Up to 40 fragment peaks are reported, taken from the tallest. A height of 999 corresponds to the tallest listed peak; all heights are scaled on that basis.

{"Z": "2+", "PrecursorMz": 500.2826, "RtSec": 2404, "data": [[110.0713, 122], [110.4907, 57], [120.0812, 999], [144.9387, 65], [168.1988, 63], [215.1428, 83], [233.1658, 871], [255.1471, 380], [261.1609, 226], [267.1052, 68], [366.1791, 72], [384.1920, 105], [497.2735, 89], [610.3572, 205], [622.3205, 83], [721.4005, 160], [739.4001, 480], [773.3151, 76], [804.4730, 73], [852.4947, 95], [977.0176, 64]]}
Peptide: FLELLEHV (prob. 0.99)
Modified residues: none; Theoretical neutral mass: 998.5437 Da; Error: +7.0 ppm; Explained intensity: 86%; Measured neutral mass: 998.551 Da; Residues whose order the peaks leave open: H7-V8
Interpreted peaks:
  110.0713 imm H
  120.0812 imm F
  233.1658 a2
  255.1471 y2
  261.1609 b2
  366.1791 y3-H2O
  384.1920 y3
  497.2735 y4
  610.3572 y5
  721.4005 y6-H2O
  739.4001 y6
  852.4947 y7

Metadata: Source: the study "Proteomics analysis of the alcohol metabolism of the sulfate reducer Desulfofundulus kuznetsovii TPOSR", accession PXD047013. Sample species: Desulfofundulus sp. TPOSR. Digest: trypsin. Instrument and fragmentation method: Orbitrap Exploris 480, HCD.